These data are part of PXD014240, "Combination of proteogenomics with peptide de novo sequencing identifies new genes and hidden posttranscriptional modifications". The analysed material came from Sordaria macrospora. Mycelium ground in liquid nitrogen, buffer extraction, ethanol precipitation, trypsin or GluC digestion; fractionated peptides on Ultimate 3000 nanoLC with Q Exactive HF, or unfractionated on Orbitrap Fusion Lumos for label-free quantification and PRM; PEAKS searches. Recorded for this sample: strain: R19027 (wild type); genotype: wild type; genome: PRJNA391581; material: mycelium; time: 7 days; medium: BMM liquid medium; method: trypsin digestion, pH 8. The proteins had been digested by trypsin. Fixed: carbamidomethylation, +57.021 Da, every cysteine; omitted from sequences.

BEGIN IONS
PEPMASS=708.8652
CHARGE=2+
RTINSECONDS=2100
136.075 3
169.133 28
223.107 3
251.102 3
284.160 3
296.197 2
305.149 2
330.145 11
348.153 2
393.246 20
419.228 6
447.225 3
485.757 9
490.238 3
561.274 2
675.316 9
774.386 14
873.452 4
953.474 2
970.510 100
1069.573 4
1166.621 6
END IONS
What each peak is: {"970.510": "y10", "393.246": "int PVPV", "774.386": "y8", "330.145": "b3-H2O", "675.316": "y7", "485.757": "y10²⁺", "1166.621": "y12", "419.228": "a4", "1069.573": "y11", "873.452": "y9", "223.107": "a2", "490.238": "y5", "251.102": "b2", "447.225": "b4", "136.075": "immonium Y", "284.160": "int SPV", "953.474": "y10-NH3", "348.153": "b3", "296.197": "int VPV", "561.274": "y6"}
Best hit: YSPVPVVNAGNGSR (99%)
Monoisotopic mass: 1415.7157 Da
Error: +0.1 ppm
Bonds covered: 8 of 13
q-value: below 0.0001
Species: Sordaria macrospora
Stretches of unproven order: Y1-S2, G10-R14